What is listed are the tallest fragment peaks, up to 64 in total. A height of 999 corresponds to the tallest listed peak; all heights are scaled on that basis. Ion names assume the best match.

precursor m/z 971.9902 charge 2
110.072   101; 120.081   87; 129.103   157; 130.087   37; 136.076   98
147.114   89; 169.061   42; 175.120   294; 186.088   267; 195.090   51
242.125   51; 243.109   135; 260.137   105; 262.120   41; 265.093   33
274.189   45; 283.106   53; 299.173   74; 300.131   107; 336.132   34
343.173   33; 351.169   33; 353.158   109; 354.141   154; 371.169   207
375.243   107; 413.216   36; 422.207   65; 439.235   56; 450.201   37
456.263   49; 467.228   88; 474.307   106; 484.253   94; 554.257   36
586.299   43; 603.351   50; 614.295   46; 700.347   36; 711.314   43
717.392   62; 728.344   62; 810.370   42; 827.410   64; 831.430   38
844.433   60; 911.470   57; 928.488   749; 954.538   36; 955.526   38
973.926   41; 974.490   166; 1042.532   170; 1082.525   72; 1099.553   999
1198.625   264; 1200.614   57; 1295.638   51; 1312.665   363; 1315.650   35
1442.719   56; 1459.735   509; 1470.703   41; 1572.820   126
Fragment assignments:
  175.120 y1 +R
  274.189 y2 +V
  474.307 y4 +VT
  603.351 y5 +E
  717.392 y6 +N
  831.430 y7 +N
  928.488 y8 +P
  1042.532 y9 +N
  1099.553 y10 +G
  1198.625 y11 +V
  1312.665 y12 +N
  1459.735 y13 +F
  1572.820 y14 +I
  186.088 b2 +AN
  243.109 b3 +G
  371.169 b4 +Q
  484.253 b5 +I
  844.433 b8 +FNV
  911.470 y8-NH3
  1082.525 y10-NH3
  1295.638 y12-NH3
  1442.719 y13-NH3
  169.061 b2-NH3
  353.158 b4-H2O
  354.141 b4-NH3
  467.228 b5-NH3
  614.295 b6-NH3
  728.344 b7-NH3
  827.410 b8-NH3
  343.173 a4
  262.120 int FN
  299.173 int GQI
  300.131 int NGQ
  413.216 int NGQI
  554.257 int PNNEV
  120.081 F immonium
Top hit: ANGQIFNVGNPNNEVTVR, probability 99%
Mods: none; Molecular formula: C82H131N27O28; Calculated mass: 1941.9657 Da; Cleavages seen: 15 of 17; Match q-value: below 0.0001; Observed mass: 1941.966 Da

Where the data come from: Protease: trypsin. Spectra were acquired by HCD fragmentation.